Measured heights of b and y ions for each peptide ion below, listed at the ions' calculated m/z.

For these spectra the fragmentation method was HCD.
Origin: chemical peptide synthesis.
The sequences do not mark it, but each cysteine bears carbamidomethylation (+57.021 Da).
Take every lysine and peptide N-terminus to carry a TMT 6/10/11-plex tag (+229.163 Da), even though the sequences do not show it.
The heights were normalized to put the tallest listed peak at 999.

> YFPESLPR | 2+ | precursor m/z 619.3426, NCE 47
853.429 (90) [b5], 845.452 (50) [y7], 766.397 (210) [b4], 698.383 (150) [y6], 637.355 (40) [b3]
601.330 (30) [y5], 540.302 (879) [b2], 472.288 (370) [y4], 393.234 (999) [b1], 385.256 (70) [y3]
272.172 (470) [y2], 175.119 (440) [y1]

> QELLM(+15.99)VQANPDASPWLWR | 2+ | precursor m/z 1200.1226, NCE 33
1539.770 (95) [y13], 1484.762 (48) [b11], 1440.702 (190) [y12], 1312.643 (190) [y11], 1272.682 (190) [b9]
1241.606 (190) [y10], 1158.639 (95) [b8], 1127.563 (476) [y9], 1087.602 (143) [b7], 959.543 (190) [b6]
915.484 (999) [y7], 860.475 (285) [b5], 844.446 (190) [y6], 757.414 (333) [y5], 713.440 (761) [b4]
600.355 (714) [b3], 487.271 (666) [b2], 474.282 (95) [y3], 361.198 (143) [y2], 358.229 (380) [b1]
175.119 (238) [y1]

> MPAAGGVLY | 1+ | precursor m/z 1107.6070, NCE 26
926.533 (999) [b8], 813.449 (999) [b7], 747.404 (979) [y8], 714.381 (270) [b6], 657.359 (170) [b5]
600.338 (410) [b4], 579.314 (20) [y6], 529.301 (240) [b3], 458.263 (40) [b2], 361.211 (559) [b1]
295.165 (10) [y2]

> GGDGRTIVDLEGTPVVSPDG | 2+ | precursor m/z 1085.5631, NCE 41
1500.786 (39) [b13], 1399.738 (78) [b12], 1342.716 (78) [b11], 1213.674 (39) [b10], 1100.590 (532) [b9]
985.563 (65) [b8], 886.494 (39) [b7], 848.957 (182) [b15++], 799.423 (234) [b14++], 750.896 (428) [b13++]
700.373 (428) [b12++], 672.363 (324) [b5], 671.862 (402) [b11++], 607.341 (130) [b10++], 459.240 (610) [b3]
375.151 (324) [y4], 344.213 (39) [b2], 288.119 (999) [y3], 287.192 (65) [b1], 191.066 (117) [y2]